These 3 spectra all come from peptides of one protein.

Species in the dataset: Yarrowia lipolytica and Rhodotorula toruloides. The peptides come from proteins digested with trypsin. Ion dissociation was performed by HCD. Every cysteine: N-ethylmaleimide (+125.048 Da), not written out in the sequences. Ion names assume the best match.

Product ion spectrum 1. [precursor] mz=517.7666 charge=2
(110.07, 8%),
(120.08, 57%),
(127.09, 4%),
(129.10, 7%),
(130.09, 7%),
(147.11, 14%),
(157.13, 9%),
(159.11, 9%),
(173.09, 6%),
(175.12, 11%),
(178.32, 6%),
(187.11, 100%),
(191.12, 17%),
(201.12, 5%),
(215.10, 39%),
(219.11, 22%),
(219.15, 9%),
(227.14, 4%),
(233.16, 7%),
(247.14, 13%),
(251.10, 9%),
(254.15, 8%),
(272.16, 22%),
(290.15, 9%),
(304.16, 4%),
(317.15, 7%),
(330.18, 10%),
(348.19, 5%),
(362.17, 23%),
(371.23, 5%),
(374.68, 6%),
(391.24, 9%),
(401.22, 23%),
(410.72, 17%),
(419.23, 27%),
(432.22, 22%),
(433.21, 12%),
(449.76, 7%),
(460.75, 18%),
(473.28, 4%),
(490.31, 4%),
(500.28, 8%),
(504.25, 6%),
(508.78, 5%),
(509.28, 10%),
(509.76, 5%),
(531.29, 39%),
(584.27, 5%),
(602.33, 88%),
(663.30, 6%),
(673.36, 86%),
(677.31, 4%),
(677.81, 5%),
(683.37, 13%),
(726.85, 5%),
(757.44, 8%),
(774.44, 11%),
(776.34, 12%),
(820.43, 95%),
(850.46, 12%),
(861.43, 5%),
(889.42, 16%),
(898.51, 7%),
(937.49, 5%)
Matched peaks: 175.12 -> y1, 304.16 -> y2, 432.22 -> y3, 531.29 -> y4, 602.33 -> y5, 673.36 -> y6, 820.43 -> y7, 410.72 -> y7 2+, 215.10 -> b2, 362.17 -> b3, 433.21 -> b4, 504.25 -> b5, 187.11 -> a2, 191.12 -> int FA-CO, 219.11 -> int FA, 219.15 -> int VF-CO, 247.14 -> int VF, 290.15 -> int FAA, 120.08 -> immonium F
Match: DVFAAVQER (99%)

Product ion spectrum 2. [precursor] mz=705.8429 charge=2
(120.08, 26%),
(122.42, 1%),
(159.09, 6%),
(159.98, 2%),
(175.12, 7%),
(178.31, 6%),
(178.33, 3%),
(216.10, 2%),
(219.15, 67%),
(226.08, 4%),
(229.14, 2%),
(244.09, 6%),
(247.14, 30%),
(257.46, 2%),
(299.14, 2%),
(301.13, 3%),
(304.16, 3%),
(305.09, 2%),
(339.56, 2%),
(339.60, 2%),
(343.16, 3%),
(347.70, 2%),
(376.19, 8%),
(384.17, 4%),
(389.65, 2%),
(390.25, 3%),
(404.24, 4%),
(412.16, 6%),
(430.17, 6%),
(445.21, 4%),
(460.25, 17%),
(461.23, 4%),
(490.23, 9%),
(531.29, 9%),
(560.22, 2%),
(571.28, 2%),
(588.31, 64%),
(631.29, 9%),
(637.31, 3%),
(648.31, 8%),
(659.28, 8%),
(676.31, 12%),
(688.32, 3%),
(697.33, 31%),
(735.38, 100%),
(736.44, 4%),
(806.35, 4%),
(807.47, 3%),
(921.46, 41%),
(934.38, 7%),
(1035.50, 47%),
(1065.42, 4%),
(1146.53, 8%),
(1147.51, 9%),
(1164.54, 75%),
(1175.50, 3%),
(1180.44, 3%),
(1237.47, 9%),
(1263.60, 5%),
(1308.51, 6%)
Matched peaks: 175.12 -> y1, 304.16 -> y2, 460.25 -> y4, 531.29 -> y5, 588.31 -> y6, 735.38 -> y7, 921.46 -> y8, 461.23 -> y8 2+, 1035.50 -> y9, 1164.54 -> y10, 247.14 -> b2, 376.19 -> b3, 490.23 -> b4, 676.31 -> b5, 571.28 -> y6-NH3, 1146.53 -> y10-H2O, 1147.51 -> y10-NH3, 659.28 -> b5-NH3, 806.35 -> b6-NH3, 219.15 -> a2, 648.31 -> a5, 697.33 -> prec-NH3 2+, 216.10 -> int EN-CO, 226.08 -> int EN-H2O, 244.09 -> int EN, 301.13 -> int NW, 343.16 -> int VEN, 120.08 -> immonium F, 159.09 -> immonium W
Match: FVENWFGAGVER (99%)
Looks chimeric with: LNRLPAAAAGDMCMCTVK (3+), giving 736.44 -> b7, 934.38 -> y6, 1065.42 -> y7, 1180.44 -> y8, 1237.47 -> y9, 1308.51 -> y10

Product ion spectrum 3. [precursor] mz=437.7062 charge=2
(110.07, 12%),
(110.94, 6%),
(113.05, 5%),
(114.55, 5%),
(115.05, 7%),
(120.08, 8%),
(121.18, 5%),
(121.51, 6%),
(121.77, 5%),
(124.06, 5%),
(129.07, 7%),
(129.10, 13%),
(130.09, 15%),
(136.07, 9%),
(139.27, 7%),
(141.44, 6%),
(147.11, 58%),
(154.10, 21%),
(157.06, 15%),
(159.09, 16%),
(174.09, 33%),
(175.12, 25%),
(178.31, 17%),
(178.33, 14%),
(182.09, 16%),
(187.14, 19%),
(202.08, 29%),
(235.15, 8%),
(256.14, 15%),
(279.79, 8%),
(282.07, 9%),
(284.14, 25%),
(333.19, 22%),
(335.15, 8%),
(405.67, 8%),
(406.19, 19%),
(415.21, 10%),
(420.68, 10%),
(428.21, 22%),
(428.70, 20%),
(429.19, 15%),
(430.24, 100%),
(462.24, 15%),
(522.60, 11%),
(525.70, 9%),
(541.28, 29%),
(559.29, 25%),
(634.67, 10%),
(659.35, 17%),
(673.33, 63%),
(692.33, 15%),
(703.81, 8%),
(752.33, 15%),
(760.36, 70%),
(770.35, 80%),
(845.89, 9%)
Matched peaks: 147.11 -> y1, 333.19 -> y2, 430.24 -> y3, 559.29 -> y4, 673.33 -> y5, 760.36 -> y6, 202.08 -> b2, 129.10 -> y1-H2O, 130.09 -> y1-NH3, 541.28 -> y4-H2O, 174.09 -> a2, 428.70 -> prec-H2O 2+, 429.19 -> prec-NH3 2+, 256.14 -> int PW-CO, 284.14 -> int PW, 159.09 -> immonium W
Match: NSNEPWK (99%)

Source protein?
Alpha-aminoadipate reductase (FGENESH: predicted gene_10.165, A0A0K3CL97, Rhodotorula toruloides).